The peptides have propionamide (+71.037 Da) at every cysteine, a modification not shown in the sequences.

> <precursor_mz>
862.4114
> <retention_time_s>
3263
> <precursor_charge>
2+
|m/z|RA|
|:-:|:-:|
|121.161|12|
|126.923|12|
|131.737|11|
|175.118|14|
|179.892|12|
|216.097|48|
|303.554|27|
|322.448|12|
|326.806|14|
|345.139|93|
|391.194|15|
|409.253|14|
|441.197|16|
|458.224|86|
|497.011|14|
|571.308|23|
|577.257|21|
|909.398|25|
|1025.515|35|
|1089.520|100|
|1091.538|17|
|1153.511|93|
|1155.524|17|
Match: SQEIIPFPNTQM(+15.99)M(+15.99)R - 90%
Mods: oxidation on M12 and oxidation on M13; Precursor error: +0.8 ppm; Cleavages seen: 6 of 13; Observed mass: 1722.808 Da
Ions assigned:
* 175.118 = y1
* 909.398 = y7
* 1153.511 = y9
* 577.257 = y9²⁺
* 216.097 = b2
* 345.139 = b3
* 458.224 = b4
* 571.308 = b5
* 441.197 = b4-NH3

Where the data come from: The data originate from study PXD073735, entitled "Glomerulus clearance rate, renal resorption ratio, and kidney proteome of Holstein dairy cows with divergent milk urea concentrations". In terms of species, the sample is from Bos taurus. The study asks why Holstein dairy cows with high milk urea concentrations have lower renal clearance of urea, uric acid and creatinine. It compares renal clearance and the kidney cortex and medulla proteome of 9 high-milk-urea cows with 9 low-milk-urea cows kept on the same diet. Recorded for this sample: strain: German Holstein; material: kidney cortex and medulla; medium: total mixed ration, 15% crude protein. Protease: trypsin. What were the spectra measured on? Q Exactive HF.